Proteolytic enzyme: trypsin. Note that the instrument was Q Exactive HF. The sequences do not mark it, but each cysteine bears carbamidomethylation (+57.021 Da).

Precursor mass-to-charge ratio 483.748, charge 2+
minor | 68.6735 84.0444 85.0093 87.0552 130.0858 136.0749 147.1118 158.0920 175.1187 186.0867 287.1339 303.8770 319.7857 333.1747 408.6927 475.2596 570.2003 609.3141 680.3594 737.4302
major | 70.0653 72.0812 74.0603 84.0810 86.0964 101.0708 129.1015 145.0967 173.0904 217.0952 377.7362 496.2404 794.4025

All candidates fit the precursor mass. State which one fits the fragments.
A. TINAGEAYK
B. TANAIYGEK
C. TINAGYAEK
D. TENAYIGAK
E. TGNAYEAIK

Result: B, TANAIYGEK.

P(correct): 99%
Marked peaks: a2 (145.0967), y4 (496.2404), y7 (794.4025), b2 (173.0904), L/I immonium (86.0964), y1-H2O (129.1015), a1 (74.0603), K-NH3 immonium (84.0810), y1 (147.1118), internal-AN (186.0867), Y immonium (136.0749), y1-NH3 (130.0858), y3 (333.1747), E-H2O immonium (84.0444), y5 (609.3141), y6 (680.3594), internal-AN-CO (158.0920), N immonium (87.0552), b3 (287.1339)